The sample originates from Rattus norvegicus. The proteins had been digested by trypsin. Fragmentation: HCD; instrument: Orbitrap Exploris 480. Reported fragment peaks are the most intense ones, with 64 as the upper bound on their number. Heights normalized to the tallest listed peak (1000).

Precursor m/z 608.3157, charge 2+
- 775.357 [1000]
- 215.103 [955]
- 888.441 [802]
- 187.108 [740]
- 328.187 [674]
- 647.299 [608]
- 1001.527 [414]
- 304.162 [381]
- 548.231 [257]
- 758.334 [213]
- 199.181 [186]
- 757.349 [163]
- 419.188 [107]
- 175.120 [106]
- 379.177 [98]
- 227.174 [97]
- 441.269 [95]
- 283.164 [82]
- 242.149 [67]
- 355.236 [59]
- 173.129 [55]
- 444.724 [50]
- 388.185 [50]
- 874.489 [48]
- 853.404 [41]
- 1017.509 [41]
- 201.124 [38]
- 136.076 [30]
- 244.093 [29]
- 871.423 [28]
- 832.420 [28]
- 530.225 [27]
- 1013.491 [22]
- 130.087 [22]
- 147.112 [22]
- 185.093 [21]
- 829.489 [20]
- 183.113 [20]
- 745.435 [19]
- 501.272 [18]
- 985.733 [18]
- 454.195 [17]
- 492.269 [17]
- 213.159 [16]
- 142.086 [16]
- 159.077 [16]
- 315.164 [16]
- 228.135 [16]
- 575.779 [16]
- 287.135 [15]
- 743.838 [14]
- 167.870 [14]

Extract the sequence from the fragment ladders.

Precursor m/z 608.3157, charge 2+, neutral mass 1214.617 Da.

y series, C-terminal end first, starting from the mass of water plus a proton (19.018):
y1 175.120: +156.102 = R
y2 304.162: +129.042 = E
y3 419.188: +115.026 = D
y4 548.231: +129.043 = E
y5 647.299: +99.068 = V
y6 775.357: +128.058 = Q
y7 888.441: +113.084 = L/I
y8 1001.527: +113.086 = L/I
MH+ minus the last y ion: 214.10 = possibly D + V (order not shown)

b ladder as read from the N-terminus, with a proton (1.007) as the base:
b2 215.103: +214.096 = possibly D + V (order not shown)
b3 328.187: +113.084 = L/I
b4 441.269: +113.082 = L/I

Together the steps give <214.096>LLQVEDER, with each open stretch written as its mass. L is written for L/I.

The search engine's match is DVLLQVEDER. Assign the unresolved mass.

214.096: DV, 214.095 by calculation
Whole peptide: calculated 1214.614 Da, measured 1214.617.

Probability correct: 99%
Peak annotations:
* 175.120 = y1
* 304.162 = y2
* 419.188 = y3
* 548.231 = y4
* 647.299 = y5
* 775.357 = y6
* 388.185 = y6^2+
* 888.441 = y7
* 444.724 = y7^2+
* 1001.527 = y8
* 501.272 = y8^2+
* 215.103 = b2
* 328.187 = b3
* 441.269 = b4
* 287.135 = y2-NH3
* 530.225 = y4-H2O
* 757.349 = y6-H2O
* 758.334 = y6-NH3
* 379.177 = y6-H2O^2+
* 871.423 = y7-NH3
* 187.108 = a2
* 199.181 = int. LL-CO
* 213.159 = int. VL
* 227.174 = int. LL
* 228.135 = int. QV
* 242.149 = int. LQ
* 355.236 = int. LLQ